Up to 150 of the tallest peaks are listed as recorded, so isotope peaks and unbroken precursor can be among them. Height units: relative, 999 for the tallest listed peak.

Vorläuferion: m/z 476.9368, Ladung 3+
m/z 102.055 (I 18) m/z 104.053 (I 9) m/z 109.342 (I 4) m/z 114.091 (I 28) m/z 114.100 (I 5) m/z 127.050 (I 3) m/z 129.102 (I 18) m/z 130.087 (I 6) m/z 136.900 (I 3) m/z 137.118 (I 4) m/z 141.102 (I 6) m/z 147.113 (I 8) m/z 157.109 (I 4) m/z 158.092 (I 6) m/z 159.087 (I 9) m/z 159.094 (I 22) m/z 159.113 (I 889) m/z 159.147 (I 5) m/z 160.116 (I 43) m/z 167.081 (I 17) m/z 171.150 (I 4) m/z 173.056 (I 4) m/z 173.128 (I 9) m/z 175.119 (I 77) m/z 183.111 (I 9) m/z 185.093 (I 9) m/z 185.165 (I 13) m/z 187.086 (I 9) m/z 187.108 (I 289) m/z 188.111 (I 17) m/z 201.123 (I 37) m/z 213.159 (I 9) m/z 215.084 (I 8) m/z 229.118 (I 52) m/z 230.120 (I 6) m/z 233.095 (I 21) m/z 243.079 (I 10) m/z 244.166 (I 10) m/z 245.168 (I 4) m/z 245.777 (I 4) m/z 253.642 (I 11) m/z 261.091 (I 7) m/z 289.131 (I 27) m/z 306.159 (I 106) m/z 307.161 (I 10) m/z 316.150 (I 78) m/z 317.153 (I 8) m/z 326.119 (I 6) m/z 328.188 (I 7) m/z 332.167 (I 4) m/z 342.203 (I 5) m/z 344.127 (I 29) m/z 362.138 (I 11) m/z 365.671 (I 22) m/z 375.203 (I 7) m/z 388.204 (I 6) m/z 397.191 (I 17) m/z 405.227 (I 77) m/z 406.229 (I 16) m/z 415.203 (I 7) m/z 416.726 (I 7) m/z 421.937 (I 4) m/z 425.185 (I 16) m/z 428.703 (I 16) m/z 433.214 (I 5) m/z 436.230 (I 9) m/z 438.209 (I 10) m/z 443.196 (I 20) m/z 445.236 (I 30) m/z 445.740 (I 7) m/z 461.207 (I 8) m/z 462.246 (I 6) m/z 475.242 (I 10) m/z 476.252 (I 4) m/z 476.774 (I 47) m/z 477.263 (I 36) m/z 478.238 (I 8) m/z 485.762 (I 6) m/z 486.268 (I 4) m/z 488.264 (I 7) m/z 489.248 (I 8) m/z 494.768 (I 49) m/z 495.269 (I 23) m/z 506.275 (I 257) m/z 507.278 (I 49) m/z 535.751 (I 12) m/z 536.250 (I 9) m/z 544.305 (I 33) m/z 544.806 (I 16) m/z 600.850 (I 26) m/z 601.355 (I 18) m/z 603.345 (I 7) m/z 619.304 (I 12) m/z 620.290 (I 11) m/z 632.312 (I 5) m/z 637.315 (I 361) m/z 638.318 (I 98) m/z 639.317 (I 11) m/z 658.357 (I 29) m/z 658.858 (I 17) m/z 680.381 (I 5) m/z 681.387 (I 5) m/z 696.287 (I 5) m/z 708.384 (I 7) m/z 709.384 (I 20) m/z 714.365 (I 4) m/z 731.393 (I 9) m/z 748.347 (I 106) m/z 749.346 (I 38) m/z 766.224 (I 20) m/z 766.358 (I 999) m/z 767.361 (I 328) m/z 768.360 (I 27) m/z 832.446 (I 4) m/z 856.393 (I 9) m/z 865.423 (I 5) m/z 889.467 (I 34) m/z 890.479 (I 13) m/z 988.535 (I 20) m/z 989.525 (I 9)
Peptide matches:
- LDLVVGTQKYHR [fairly confident, 90%]
Formula: C64H105N19O18; Calculated mass: 1427.7885 Da; Precursor mass error: +0.1 ppm; Explained intensity: 11%; From protein: tRNA-2-methylthio-N(6)-dimethylallyladenosine synthase (miaB, B2UQE7); Residues: 97-108; Organism: Akkermansia muciniphila
Ion assignments:
175.119  y1
475.242  y3
603.345  y4
731.393  y5
832.446  y6
416.726  y6++
889.467  y7
445.236  y7++
988.535  y8
494.768  y8++
544.305  y9++
600.850  y10++
658.357  y11++
229.118  b2
342.203  b3
157.109  y1-H2O
158.092  y1-NH3
714.365  y5-NH3
436.230  y7-H2O++
485.762  y8-H2O++
201.123  a2
230.120  b2 isotope
445.740  y7++ isotope
486.268  y8-H2O++ isotope
495.269  y8++ isotope
544.806  y9++ isotope
601.355  y10++ isotope
658.858  y11++ isotope
Likely interfering peptide: SVEMTVMR [z=2] - b2 187.108, y2 306.159, b3 316.150, y3 405.227, y4 506.275, y5 637.315, y6 766.358, y7 865.423

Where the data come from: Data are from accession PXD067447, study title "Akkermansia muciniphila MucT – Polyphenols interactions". Organism of origin: Akkermansia muciniphila ATCC BAA-835. Conditions of this sample: strain: MucT (ATCC BAA-835); material: cells; medium: basal medium; treatment: vehicle control; time: 21 h. The sample was digested using trypsin. MS/MS on Orbitrap Exploris 480, fragmentation by HCD.